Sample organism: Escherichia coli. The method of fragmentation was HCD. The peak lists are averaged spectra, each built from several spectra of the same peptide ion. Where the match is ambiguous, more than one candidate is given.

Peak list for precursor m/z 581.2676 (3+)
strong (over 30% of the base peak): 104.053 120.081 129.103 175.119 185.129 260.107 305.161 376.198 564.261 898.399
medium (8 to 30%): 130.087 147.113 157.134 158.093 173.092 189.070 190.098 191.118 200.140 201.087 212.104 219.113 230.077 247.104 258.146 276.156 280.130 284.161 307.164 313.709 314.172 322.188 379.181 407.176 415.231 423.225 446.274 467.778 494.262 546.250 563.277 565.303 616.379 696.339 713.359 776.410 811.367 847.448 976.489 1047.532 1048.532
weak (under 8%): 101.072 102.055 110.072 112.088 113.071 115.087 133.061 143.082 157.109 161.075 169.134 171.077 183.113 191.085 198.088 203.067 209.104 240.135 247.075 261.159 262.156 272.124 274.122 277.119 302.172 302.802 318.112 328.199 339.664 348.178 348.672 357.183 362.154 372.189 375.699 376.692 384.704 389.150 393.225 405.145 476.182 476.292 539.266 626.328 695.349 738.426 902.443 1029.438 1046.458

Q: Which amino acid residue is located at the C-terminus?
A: Lysine, written K.

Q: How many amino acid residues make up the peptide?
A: A total of 16 residues.

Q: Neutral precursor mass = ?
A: Subtract 1.00728 from the m/z and multiply the result by 3: 1740.781 Da.

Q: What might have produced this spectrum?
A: AKQSPNSMSDMAAFEK, probability 99%

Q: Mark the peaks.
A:
101.072 → imm Q
102.055 → imm E
104.053 → imm M
120.081 → imm F
129.103 → y1-18
130.087 → y1-17
147.113 → y1
183.113 → b2-17
200.140 → b2
258.146 → y2-18
274.122 → internal-MAA
276.156 → y2
318.112 → internal-DMA
328.199 → b3
339.664 → y6-18^2
348.178 → b7-18^2
348.672 → y6^2
357.183 → b7^2
389.150 → internal-DMAA
405.145 → internal-SDMA
415.231 → b4
423.225 → y3
494.262 → y4
565.303 → y5
626.328 → b6
695.349 → b7-18
696.339 → y6
713.359 → b7
811.367 → y7
898.399 → y8
1029.438 → y9
1046.458 → b10

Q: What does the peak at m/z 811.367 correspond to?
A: m/z 811.367 = y7; the last 7 residues (DMAAFEK), charge 1+.

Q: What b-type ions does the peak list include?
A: b2, b3, b4, b6, b7 and b10.